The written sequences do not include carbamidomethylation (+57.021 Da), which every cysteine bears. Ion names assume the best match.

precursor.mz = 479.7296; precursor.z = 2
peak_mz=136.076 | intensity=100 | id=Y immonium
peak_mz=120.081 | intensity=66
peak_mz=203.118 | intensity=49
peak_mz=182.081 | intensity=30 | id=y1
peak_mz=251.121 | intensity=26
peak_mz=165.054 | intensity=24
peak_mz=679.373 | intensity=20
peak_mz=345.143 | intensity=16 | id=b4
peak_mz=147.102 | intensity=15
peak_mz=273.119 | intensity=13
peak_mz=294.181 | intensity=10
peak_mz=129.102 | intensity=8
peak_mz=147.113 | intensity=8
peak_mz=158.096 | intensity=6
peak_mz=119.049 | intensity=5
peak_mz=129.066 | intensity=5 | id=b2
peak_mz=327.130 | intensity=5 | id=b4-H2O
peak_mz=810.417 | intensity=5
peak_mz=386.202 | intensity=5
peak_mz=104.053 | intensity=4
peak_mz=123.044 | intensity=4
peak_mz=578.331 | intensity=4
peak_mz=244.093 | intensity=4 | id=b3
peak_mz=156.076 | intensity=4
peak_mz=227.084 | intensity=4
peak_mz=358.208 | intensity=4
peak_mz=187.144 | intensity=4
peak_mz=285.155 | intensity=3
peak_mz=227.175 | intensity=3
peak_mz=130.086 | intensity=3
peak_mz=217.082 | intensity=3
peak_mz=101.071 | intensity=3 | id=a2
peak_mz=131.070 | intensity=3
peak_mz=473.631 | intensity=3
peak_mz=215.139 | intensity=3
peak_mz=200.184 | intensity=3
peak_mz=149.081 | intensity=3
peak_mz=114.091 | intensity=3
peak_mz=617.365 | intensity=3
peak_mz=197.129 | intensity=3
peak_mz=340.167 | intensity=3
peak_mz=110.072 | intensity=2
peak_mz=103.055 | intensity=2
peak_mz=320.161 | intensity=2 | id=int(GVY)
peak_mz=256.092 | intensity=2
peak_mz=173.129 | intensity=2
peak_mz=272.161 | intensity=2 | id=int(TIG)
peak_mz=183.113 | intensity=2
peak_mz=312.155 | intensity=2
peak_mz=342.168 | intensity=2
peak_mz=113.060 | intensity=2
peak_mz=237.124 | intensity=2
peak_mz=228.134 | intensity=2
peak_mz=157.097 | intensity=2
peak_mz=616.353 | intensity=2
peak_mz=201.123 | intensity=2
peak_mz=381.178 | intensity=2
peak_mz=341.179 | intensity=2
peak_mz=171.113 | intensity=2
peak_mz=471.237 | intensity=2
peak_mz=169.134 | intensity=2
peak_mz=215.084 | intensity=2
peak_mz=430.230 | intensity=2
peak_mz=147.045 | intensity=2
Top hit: AGDTIGVYY (confidence 45%)
Observed mass: 957.445 Da

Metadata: Digestion of the proteins employed trypsin. The fragmentation method was HCD, and the measurements were made on Q Exactive HF.